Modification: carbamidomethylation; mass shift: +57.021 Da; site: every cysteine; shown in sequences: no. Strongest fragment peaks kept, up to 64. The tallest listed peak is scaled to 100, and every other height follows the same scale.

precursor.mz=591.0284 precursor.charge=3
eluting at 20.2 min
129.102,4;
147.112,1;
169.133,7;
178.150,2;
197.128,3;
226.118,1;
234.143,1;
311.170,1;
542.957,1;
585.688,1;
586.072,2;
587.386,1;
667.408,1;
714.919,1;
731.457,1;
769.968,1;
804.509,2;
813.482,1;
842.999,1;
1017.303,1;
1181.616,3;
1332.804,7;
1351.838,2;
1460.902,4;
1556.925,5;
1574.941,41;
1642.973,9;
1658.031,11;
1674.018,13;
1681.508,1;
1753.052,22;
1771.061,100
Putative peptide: PVNKSGGKAKKKKWSK
Certainty: 99%
Also possible: none
Formula: C80H139N25O20
Precursor error: +0.3 ppm
Cleavages seen: 8 of 15
Source protein: Small ribosomal subunit protein eS25 (RPS25, P62851)
Location: 22-37
Assignments:
129.10	y_1-H2O
147.11	y_1
169.13	a_2
197.13	b_2
234.14	y_2
311.17	b_3
804.51	y_6
1332.80	y_12
1351.84	b_13
1460.90	y_13
1556.93	y_14-H2O
1574.94	y_14
1674.02	y_15
1771.06	parent

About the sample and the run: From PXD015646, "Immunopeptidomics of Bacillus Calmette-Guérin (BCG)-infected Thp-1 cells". The study looks for mycobacterial peptides presented by HLA molecules on THP-1 macrophages infected with BCG, to find new tuberculosis vaccine antigens. HLA class I (W6/32) peptides were eluted from infected cells under several conditions (live or heat-killed BCG, with or without IFN-gamma plus anti-IL10, harvested at 1 or 7 days). Each sample was split into two HPLC fraction pools. Sample details: organism: Homo sapiens infected with Mycobacterium bovis BCG; strain: THP-1; material: macrophage-like cells (PMA-differentiated); treatment: infection with BCG-GFP; extract: HLA class I-bound peptides (W6/32 immunoprecipitation); fraction: pooled odd HPLC fractions. No enzymatic digestion preceded the measurement of these peptides. Which instrument? Orbitrap Fusion Lumos.